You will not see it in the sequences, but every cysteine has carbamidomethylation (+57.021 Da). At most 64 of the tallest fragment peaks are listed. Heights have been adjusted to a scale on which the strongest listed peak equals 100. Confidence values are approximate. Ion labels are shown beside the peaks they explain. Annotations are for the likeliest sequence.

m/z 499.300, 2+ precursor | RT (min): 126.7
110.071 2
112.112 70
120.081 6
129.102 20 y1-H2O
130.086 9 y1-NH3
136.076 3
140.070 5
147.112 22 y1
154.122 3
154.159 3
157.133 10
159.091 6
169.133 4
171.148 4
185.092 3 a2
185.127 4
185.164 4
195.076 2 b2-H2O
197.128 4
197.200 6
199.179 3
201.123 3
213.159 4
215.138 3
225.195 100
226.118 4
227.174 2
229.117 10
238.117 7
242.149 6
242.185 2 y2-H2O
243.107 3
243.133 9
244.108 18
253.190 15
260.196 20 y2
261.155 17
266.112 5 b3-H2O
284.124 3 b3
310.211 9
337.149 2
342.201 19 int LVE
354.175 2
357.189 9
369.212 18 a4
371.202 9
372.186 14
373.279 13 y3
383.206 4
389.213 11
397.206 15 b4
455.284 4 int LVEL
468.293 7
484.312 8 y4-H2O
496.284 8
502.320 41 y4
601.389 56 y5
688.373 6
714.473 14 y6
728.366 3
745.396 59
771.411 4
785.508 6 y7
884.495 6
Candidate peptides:
#1 (pyro)-QTALVELLK - near certain, 99%
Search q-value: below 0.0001 | Protein match: Albumin (ALB, P02769) | Protein's organism: Bos taurus | Measured neutral mass: 996.585 Da

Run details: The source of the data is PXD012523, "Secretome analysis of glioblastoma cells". Biological source: Homo sapiens. Conditions of this sample: strain: LN308 glioblastoma cell line; material: conditioned medium (secretome); medium: serum-free DMEM; extract: ethanol-precipitated proteins, tryptic digest. Digestion of the proteins employed trypsin. The spectra were recorded on Q Exactive.